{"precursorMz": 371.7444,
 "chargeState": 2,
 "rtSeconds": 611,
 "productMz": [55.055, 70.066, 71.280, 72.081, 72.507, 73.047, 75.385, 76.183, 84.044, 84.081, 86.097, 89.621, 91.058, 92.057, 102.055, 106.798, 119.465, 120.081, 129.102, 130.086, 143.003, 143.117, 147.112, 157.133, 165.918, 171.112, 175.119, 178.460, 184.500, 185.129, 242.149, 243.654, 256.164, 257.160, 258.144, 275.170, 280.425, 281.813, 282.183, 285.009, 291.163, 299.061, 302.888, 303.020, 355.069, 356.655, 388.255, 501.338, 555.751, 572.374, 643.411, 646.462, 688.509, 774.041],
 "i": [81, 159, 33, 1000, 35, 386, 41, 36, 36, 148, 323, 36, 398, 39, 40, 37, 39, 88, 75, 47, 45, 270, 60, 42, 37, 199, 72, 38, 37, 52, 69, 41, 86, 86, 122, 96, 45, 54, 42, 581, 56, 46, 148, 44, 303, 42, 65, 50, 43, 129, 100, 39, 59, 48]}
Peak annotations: 147.112 -> y1, 275.170 -> y3, 388.255 -> y4, 501.338 -> y5, 572.374 -> y6, 643.411 -> y7, 171.112 -> b2, 242.149 -> b3, 129.102 -> y1-18, 130.086 -> y1-17, 257.160 -> y3-18, 258.144 -> y3-17, 143.117 -> a2, 157.133 -> int. AI-28, 185.129 -> int. AI, 256.164 -> int. AAI, 72.081 -> imm(V), 84.081 -> imm(K-17), 86.097 -> imm(L/I)
Ranking: {"VAAILGAK": "99%"}
Mods: none; From protein: OTU domain-containing protein 6A (Otud6a, Q6IE21); Location: 133-140; Organism: Mus musculus; Order taken from the database: G6-A7

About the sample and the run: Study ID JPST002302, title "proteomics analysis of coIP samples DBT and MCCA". The material is from Mus musculus. Sample details: treatment: IgG control pull-down. Protease for the digest: trypsin. Precursors were fragmented using HCD; instrument: Q Exactive.